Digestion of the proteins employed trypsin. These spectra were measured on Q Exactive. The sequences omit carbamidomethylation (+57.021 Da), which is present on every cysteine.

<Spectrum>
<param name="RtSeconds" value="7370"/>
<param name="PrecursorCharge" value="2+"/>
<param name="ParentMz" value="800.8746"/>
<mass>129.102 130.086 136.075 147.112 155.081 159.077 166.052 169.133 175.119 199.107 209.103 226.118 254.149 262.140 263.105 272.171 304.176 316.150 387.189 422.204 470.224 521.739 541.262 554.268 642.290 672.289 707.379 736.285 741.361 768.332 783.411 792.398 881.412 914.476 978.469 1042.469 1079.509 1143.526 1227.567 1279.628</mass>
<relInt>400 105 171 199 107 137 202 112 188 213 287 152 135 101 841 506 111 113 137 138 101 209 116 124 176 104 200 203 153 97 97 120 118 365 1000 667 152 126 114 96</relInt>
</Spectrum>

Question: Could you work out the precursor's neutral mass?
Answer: Neutral mass: 1599.735 Da; formula: (m/z − 1.00728) × 2.

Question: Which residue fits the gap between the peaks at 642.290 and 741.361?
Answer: The difference is 99.071, which corresponds to valine (V), residue mass 99.068.

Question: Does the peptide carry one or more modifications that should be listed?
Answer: Yes (oxidation on M9 and oxidation on M14).

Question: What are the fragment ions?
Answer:
147.112: y(1) +K
422.204: y(4) +GM(ox)A
642.290: y(6) +GY
741.361: y(7) +V
1042.469: y(10) +PGM(ox)
521.739: y(10)^2+
1143.526: y(11) +T
159.077: b(2) +AS
387.189: b(4) +LD
129.102: y(1)-H2O
130.086: y(1)-NH3
978.469: y(10)-CH4SO
254.149: b(3)-H2O
541.262: b(6)-H2O
316.150: int SLD
136.075: immonium Y

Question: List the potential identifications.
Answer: {"ASLDATPGM(ox)VGYGM(ox)AK": "confident"}

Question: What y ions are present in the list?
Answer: y1, y4, y6, y7, y10 and y11.